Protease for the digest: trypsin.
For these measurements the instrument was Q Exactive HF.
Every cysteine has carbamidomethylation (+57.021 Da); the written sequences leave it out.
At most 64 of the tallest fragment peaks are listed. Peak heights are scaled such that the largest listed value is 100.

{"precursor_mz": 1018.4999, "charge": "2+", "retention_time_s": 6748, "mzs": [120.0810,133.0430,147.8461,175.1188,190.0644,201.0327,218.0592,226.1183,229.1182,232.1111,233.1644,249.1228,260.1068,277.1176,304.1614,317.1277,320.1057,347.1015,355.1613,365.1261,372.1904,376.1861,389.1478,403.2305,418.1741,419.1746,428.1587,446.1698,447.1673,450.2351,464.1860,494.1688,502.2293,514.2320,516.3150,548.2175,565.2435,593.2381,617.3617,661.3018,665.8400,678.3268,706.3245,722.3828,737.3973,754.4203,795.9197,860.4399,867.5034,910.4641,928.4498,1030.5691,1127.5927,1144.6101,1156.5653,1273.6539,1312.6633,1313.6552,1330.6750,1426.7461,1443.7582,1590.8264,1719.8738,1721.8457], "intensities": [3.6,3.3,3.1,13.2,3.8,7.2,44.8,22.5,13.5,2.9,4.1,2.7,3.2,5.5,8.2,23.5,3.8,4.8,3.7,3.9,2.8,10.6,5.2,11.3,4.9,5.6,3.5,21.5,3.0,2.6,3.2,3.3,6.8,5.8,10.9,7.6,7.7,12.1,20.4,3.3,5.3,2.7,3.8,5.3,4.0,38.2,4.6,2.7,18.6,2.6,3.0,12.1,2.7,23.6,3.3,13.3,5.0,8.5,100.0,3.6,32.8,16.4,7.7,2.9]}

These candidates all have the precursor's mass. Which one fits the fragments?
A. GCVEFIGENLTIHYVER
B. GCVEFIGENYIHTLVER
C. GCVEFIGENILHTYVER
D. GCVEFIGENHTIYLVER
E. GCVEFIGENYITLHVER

GCVEFIGENYIHTLVER, choice B. Looking at matched b and y ions, we get 19 for A, 23 for B, 19 for C, 20 for D and 21 for E.

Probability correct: 0.99
Fragment assignments:
| m/z | ion |
|---|---|
| 175.1188 | y(1) |
| 304.1614 | y(2) |
| 403.2305 | y(3) |
| 516.3150 | y(4) |
| 617.3617 | y(5) |
| 754.4203 | y(6) |
| 867.5034 | y(7) |
| 1030.5691 | y(8) |
| 1144.6101 | y(9) |
| 1273.6539 | y(10) |
| 1330.6750 | y(11) |
| 665.8400 | y(11)++ |
| 1443.7582 | y(12) |
| 722.3828 | y(12)++ |
| 1590.8264 | y(13) |
| 795.9197 | y(13)++ |
| 1719.8738 | y(14) |
| 860.4399 | y(14)++ |
| 218.0592 | b(2) |
| 317.1277 | b(3) |
| 446.1698 | b(4) |
| 593.2381 | b(5) |
| 706.3245 | b(6) |
| 737.3973 | y(6)-NH3 |
| 1127.5927 | y(9)-NH3 |
| 1312.6633 | y(11)-H2O |
| 1313.6552 | y(11)-NH3 |
| 428.1587 | b(4)-H2O |
| 190.0644 | a(2) |
| 418.1741 | a(4) |
| 565.2435 | a(5) |
| 678.3268 | a(6) |
| 229.1182 | int. VE |
| 232.1111 | int. CV-CO |
| 249.1228 | int. EF-CO |
| 260.1068 | int. CV |
| 277.1176 | int. EF |
| 376.1861 | int. VEF |
| 389.1478 | int. CVE |
| 120.0810 | Imm-F |
| 133.0430 | Imm-C(cam) |